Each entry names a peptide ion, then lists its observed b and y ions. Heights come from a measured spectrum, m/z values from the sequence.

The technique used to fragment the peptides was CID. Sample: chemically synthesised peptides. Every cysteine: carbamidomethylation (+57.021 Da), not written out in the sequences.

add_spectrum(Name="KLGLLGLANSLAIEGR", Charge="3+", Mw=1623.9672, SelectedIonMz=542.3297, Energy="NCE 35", peaks={175.119: (2, "y1"), 232.140: (28, "y2"), 237.637: (5, "y4^2"), 242.186: (1, "b2"), 273.156: (6, "y5^2"), 329.698: (6, "y6^2"), 348.244: (2, "b7^2"), 361.183: (45, "y3"), 373.214: (3, "y7^2"), 383.763: (4, "b8^2"), 412.292: (14, "b4"), 430.235: (6, "y8^2"), 440.784: (5, "b9^2"), 465.754: (3, "y9^2"), 474.267: (100, "y4"), 484.300: (30, "b10^2"), 522.296: (6, "y10^2"), 525.376: (16, "b5"), 545.304: (23, "y5"), 550.807: (1, "y11^2"), 576.361: (38, "b12^2"), 582.397: (4, "b6"), 607.349: (4, "y12^2"), 632.903: (17, "b13^2"), 658.388: (22, "y6"), 692.401: (1, "y14^2"), 695.481: (13, "b7"), 697.424: (31, "b14^2"), 725.935: (2, "b15^2"), 745.420: (7, "y7"), 748.943: (2, "y15^2"), 766.519: (12, "b8"), 859.463: (5, "y8"), 880.561: (7, "b9"), 930.500: (1, "y9"), 967.594: (14, "b10"), 1080.678: (4, "b11"), 1151.715: (3, "b12")})

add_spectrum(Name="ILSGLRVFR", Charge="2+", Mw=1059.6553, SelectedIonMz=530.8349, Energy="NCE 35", peaks={175.119: (45, "y1"), 227.175: (32, "b2"), 289.182: (5, "y4^2"), 314.207: (5, "b3"), 322.187: (15, "y2"), 345.724: (5, "y5^2"), 371.229: (8, "b4"), 374.235: (18, "y6^2"), 417.751: (55, "y7^2"), 421.256: (30, "y3"), 443.779: (2, "b8^2"), 474.293: (67, "y8^2"), 484.313: (8, "b5"), 577.357: (5, "y4"), 640.414: (22, "b6"), 690.441: (2, "y5"), 739.482: (20, "b7"), 747.462: (5, "y6"), 834.494: (40, "y7"), 886.551: (100, "b8"), 947.578: (5, "y8")})

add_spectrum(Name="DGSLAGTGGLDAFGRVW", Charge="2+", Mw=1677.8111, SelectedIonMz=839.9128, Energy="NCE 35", peaks={260.088: (1, "b3"), 304.166: (7, "y2"), 373.172: (2, "b4"), 444.209: (9, "b5"), 460.267: (8, "y3"), 501.230: (2, "b6"), 517.288: (33, "y4"), 602.278: (5, "b7"), 618.312: (2, "y12^2"), 653.831: (3, "y13^2"), 659.299: (3, "b8"), 664.357: (21, "y5"), 688.334: (62, "b15^2"), 710.373: (10, "y14^2"), 716.321: (4, "b9"), 735.394: (17, "y6"), 737.868: (100, "b16^2"), 753.889: (4, "y15^2"), 782.399: (5, "y16^2"), 829.405: (3, "b10"), 850.421: (19, "y7"), 944.432: (9, "b11"), 963.505: (5, "y8"), 1015.469: (7, "b12"), 1020.526: (14, "y9"), 1077.548: (25, "y10"), 1162.537: (10, "b13"), 1178.595: (8, "y11"), 1219.559: (4, "b14"), 1235.617: (32, "y12"), 1306.654: (10, "y13"), 1375.660: (16, "b15"), 1474.729: (4, "b16")})

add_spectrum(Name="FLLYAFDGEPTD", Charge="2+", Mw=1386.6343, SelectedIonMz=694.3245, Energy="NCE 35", peaks={235.092: (4, "y2"), 261.160: (7, "b2"), 332.145: (40, "y3"), 374.244: (17, "b3"), 518.209: (7, "y5"), 537.307: (36, "b4"), 608.344: (44, "b5"), 633.236: (92, "y6"), 755.413: (100, "b6"), 780.305: (37, "y7"), 851.342: (40, "y8"), 870.440: (13, "b7"), 927.461: (4, "b8"), 1014.405: (23, "y9"), 1056.504: (91, "b9"), 1254.604: (5, "b11")})

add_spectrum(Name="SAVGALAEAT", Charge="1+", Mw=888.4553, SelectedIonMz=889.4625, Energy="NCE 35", peaks={386.203: (2, "b5"), 499.287: (5, "b6"), 504.266: (2, "y5"), 570.325: (13, "b7"), 632.325: (3, "y7"), 699.367: (42, "b8"), 731.393: (4, "y8"), 770.404: (100, "b9")})

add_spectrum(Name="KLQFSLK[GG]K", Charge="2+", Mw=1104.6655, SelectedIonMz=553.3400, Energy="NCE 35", peaks={242.186: (20, "b2"), 259.160: (1, "b4^2"), 359.218: (1, "b6^2"), 370.245: (13, "b3"), 389.251: (35, "y2"), 432.751: (2, "y6^2"), 480.287: (8, "b7^2"), 489.293: (8, "y7^2"), 502.335: (18, "y3"), 517.313: (20, "b4"), 589.367: (53, "y4"), 604.345: (7, "b5"), 717.429: (22, "b6"), 736.435: (100, "y5"), 864.494: (86, "y6"), 959.567: (54, "b7"), 977.578: (99, "y7")})

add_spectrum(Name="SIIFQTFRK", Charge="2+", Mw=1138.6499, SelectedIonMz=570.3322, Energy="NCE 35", peaks={201.123: (24, "b2"), 276.169: (4, "y4^2"), 303.214: (5, "y2"), 314.207: (21, "b3"), 340.198: (5, "y5^2"), 413.732: (36, "y6^2"), 450.282: (16, "y3"), 461.276: (19, "b4"), 470.274: (100, "y7^2"), 497.279: (3, "b8^2"), 526.816: (9, "y8^2"), 551.330: (49, "y4"), 589.334: (2, "b5"), 679.389: (45, "y5"), 690.382: (2, "b6"), 826.457: (77, "y6"), 939.541: (37, "y7"), 993.552: (10, "b8")})

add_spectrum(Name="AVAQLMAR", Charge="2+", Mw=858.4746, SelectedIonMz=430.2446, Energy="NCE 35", peaks={171.113: (32, "b2"), 175.119: (7, "y1"), 242.150: (8, "b3"), 246.156: (15, "y2"), 309.673: (1, "y5^2"), 345.192: (41, "y6^2"), 370.208: (8, "b4"), 377.197: (28, "y3"), 394.726: (4, "y7^2"), 483.293: (15, "b5"), 490.281: (27, "y4"), 614.333: (11, "b6"), 618.339: (20, "y5"), 685.370: (7, "b7"), 689.376: (100, "y6")})

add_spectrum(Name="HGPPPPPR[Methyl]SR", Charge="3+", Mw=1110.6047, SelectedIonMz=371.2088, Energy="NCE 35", peaks={175.119: (1, "y1"), 195.088: (38, "b2"), 243.627: (4, "b5^2"), 292.140: (1, "b3"), 313.690: (3, "y5^2"), 362.217: (22, "y6^2"), 389.193: (4, "b4"), 410.743: (28, "y7^2"), 459.269: (100, "y8^2"), 487.780: (86, "y9^2"), 529.320: (2, "y4"), 626.373: (2, "y5"), 723.426: (6, "y6"), 820.479: (1, "y7")})

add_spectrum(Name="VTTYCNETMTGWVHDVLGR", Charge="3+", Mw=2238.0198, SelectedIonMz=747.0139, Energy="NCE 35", peaks={345.224: (2, "y3"), 348.693: (3, "y6^2"), 398.227: (2, "y7^2"), 444.293: (3, "y4"), 465.234: (1, "b4"), 491.267: (2, "y8^2"), 519.778: (3, "y9^2"), 559.320: (6, "y5"), 570.301: (6, "y10^2"), 625.265: (3, "b5"), 635.822: (9, "y11^2"), 686.346: (24, "y12^2"), 696.379: (11, "y6"), 750.867: (1, "y13^2"), 795.447: (6, "y7"), 807.888: (53, "y14^2"), 868.351: (2, "b7"), 887.904: (100, "y15^2"), 969.398: (54, "b8"), 981.526: (8, "y8"), 1019.959: (87, "y17^2"), 1038.548: (3, "y9"), 1070.483: (9, "y18^2"), 1139.596: (2, "y10"), 1270.636: (1, "y11")})